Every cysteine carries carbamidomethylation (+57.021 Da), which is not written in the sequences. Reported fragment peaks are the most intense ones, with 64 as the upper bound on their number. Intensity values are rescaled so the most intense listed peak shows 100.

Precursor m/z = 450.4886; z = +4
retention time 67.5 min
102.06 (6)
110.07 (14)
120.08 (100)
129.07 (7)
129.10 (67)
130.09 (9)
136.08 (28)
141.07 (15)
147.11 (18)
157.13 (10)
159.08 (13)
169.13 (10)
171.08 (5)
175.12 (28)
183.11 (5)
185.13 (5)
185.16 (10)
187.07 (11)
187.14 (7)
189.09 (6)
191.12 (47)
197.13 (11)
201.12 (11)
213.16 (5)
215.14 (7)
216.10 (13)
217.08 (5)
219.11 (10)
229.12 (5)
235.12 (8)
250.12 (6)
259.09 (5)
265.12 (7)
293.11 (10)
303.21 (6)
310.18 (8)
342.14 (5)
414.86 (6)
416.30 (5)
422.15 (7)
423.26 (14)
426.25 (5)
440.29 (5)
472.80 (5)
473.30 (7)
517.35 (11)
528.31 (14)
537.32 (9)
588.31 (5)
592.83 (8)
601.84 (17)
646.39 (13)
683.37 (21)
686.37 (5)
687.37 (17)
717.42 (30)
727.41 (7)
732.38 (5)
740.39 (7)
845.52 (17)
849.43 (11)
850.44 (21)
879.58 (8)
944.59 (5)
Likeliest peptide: AFTNYEEVKAETIKR
Match confidence: 0.99
Other possibilities: none close
Mods: none | Elemental formula: C80H127N21O26 | Mass error: -0.5 ppm | Backbone bonds with an ion: 13 of 14 | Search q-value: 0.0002 | Precursor neutral mass: 1797.925 Da
Peak identities:
imm(F) 120.08
a2+ 191.12
y6+ 717.42
imm(Y) 136.08
y1+ 175.12
y11++ 683.37
y7+ 845.52
y10++ 601.84
y7++ 423.26
y9-H2O++ 528.31
int TN 216.10
y5+ 646.39
y4+ 517.35
int EV-CO 201.12
int TI-H2O 197.13
b2+ 219.11
int YE 293.11
y9++ 537.32
y10-H2O++ 592.83
y12++ 740.39
int YEE 422.15
int TI 215.14
int YE-CO 265.12
int TI-CO 187.14
y2+ 303.21
imm(E) 102.06
y3+ 416.30
y8++ 472.80
y8+ 944.59
int EV 229.12
int EE 259.09

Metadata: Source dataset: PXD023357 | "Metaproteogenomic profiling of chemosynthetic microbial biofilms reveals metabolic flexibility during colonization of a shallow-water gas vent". Sample conditions: organism: microbial mat metagenome (Epsilon- and Gammaproteobacteria); material: filamentous microbial biofilm; setting: shallow-water marine gas vent, about 3 m depth; extract: total protein, Laemmli buffer and urea, in-gel trypsin digest; method: label-free nanoLC-MS/MS, C18, Q Exactive HF, data-dependent acquisition. Digestion enzyme: trypsin.